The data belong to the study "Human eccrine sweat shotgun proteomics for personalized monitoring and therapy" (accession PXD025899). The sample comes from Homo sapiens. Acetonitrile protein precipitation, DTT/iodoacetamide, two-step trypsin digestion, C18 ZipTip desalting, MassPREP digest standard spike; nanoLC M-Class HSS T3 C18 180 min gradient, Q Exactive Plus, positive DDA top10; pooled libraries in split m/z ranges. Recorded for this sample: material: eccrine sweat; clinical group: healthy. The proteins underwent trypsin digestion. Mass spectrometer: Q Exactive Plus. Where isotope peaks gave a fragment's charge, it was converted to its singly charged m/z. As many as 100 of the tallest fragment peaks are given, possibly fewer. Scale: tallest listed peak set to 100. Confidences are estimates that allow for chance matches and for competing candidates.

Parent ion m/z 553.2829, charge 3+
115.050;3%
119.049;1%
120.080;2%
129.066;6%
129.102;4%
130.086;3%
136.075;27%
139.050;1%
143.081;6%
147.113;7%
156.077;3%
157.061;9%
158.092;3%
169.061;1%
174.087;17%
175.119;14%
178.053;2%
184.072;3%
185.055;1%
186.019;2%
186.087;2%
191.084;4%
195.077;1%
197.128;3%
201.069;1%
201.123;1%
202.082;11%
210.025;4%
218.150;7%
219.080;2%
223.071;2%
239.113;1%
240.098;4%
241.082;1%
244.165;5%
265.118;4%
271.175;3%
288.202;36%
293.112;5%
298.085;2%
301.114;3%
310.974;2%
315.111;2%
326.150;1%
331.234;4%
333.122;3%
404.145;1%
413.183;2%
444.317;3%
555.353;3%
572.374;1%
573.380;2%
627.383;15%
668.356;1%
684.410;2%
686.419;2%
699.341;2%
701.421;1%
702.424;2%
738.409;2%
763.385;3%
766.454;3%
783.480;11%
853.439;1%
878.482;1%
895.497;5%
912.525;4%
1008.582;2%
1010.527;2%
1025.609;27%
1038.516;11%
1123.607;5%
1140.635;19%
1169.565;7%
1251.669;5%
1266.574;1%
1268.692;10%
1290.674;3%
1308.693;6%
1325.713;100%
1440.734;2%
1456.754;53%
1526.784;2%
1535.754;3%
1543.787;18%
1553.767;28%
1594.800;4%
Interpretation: NSMGQDLERPLELR
ID confidence: 99%
Calculated mass: 1656.8254 Da
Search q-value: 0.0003
Protein's organism: Homo sapiens
Precursor neutral mass: 1656.827 Da
Peptide ends: one end was not made by the enzyme
Order taken from the database: P10-E12
Marked peaks: 175.119 [y1] | 288.202 [y2] | 627.383 [y5] | 783.480 [y6] | 912.525 [y7] | 1025.609 [y8] | 1140.635 [y9] | 1268.692 [y10] | 1325.713 [y11] | 1456.754 [y12] | 1543.787 [y13] | 202.082 [b2] | 333.122 [b3] | 158.092 [y1-NH3] | 271.175 [y2-NH3] | 766.454 [y6-NH3] | 895.497 [y7-NH3] | 1008.582 [y8-NH3] | 1123.607 [y9-NH3] | 1251.669 [y10-NH3] | 1308.693 [y11-NH3] | 763.385 [y13-H2O(2+)] | 184.072 [b2-H2O] | 185.055 [b2-NH3] | 315.111 [b3-H2O] | 174.087 [a2] | 186.087 [internal GQ] | 191.084 [internal SM-CO] | 201.069 [internal SM-H2O] | 219.080 [internal SM] | 301.114 [internal GQD]